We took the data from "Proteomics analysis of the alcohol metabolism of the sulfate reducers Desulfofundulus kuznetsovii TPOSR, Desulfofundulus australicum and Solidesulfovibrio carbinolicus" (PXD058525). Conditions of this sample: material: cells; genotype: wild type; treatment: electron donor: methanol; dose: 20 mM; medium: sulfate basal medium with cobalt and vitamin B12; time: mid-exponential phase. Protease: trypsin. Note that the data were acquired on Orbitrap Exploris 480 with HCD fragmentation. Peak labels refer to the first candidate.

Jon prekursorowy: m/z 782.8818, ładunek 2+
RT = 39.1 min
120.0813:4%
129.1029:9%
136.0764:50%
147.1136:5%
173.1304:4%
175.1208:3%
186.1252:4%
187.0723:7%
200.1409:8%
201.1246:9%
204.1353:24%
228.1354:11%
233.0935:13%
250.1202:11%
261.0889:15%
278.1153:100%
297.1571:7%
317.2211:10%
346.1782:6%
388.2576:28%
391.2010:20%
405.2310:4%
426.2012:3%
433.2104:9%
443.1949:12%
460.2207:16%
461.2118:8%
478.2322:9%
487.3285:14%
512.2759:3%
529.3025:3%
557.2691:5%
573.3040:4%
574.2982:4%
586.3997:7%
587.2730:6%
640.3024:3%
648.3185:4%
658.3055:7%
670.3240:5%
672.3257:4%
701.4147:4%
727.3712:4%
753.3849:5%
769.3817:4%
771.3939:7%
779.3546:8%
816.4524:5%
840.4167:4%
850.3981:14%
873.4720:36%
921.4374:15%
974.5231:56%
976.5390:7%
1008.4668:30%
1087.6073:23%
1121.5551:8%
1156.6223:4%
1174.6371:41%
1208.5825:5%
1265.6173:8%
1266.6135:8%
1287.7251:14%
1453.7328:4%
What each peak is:
175.1208 y1 +R
405.2310 y3 +MV
648.3185 y5 +QD
779.3546 y6 +M
850.3981 y7 +A
921.4374 y8 +A
1008.4668 y9 +S
1121.5551 y10 +L
1208.5825 y11 +S
1265.6173 y12 +G
187.0723 b2 +GE
426.2012 b5-H2O
1266.6135 y12 13C
Plausible peptides:
1) GELGSLSAAMQDMVR (90%)
Molecular formula: C63H109N19O23S2
Bond coverage: 11 of 14
From protein: histidine kinase (C3Y92_03160, A0A4V0YQH2)
Observed mass: 1563.749 Da
Residues whose order the peaks leave open: G1-E2, Q11-D12, M13-V14
Probably mixed in: YNLSLTGDDVVALGK, charge 2, m/z 782.92; its peaks: y1 147.1136, y2 204.1353, b2 278.1153, y3 317.2211, y4 388.2576, b3 391.2010, b4 478.2322, y5 487.3285, y6 586.3997, y8 816.4524, y9 873.4720, y10 974.5231, y11 1087.6073, y12 1174.6371, y13 1287.7251